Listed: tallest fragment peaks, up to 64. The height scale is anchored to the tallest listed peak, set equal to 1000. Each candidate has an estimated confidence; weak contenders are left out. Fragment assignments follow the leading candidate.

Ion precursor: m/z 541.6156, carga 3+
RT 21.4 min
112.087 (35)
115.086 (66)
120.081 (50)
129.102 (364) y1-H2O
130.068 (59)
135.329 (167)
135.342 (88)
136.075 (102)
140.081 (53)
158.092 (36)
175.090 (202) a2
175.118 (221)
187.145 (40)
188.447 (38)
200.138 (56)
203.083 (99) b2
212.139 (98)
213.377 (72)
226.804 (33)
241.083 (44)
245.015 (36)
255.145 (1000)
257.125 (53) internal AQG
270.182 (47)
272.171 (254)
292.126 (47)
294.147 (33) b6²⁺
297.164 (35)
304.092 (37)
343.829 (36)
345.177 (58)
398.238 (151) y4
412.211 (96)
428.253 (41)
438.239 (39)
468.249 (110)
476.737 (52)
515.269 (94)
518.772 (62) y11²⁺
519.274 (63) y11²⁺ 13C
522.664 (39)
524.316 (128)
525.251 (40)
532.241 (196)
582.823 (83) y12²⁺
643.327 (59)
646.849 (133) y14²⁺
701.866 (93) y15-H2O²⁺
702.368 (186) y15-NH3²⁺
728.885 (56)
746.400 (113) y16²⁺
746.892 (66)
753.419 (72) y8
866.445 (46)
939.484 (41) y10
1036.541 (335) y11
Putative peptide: MAQGAKPGEGGQLPGPK
How sure: 99%
PTMs: none; Formula: C69H115N21O22S; Calculated monoisotopic mass: 1621.8246 Da; Bonds covered: 8 of 16; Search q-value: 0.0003; Measured neutral mass: 1621.825 Da

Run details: Sample organism: Maribacter sp. MAR_2009_72. Conditions of this sample: strain: MAR_2009_72 (DSM 29384); material: cells; medium: HaHa_100V with 0.3 g/L casamino acids; treatment: galactose; dose: 2 g/L; time: harvest at OD600 0.25. The proteins were cleaved with trypsin. The instrument in this experiment was Q Exactive HF; ions were fragmented by HCD.